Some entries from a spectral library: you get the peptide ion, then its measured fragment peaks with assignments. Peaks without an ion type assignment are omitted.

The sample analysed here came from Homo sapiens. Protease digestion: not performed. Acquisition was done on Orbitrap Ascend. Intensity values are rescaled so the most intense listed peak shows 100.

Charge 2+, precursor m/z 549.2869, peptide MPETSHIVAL
110.0714 6 H immonium
132.1019 12 y1
143.1182 6 internal VA-CO
171.1131 7 internal VA
201.1057 5 a2
203.1392 26 y2
227.1031 4 internal PE
302.2082 3 y3
328.1487 9 internal PET
358.1439 6 b3
439.2296 4 internal TSHI
540.2794 4 parent-H2O++
552.2418 24 internal PETSH
655.2864 6 a6
665.2651 12 b6-H2O
665.3309 48 internal PETSHI
683.2824 100 b6
740.4343 4 y7
768.3726 20 a7
796.3661 93 b7
851.4678 3 y8-H2O
867.4349 22 a8
869.4734 12 y8
895.4364 64 b8
966.5352 74 y9
ID confidence: very high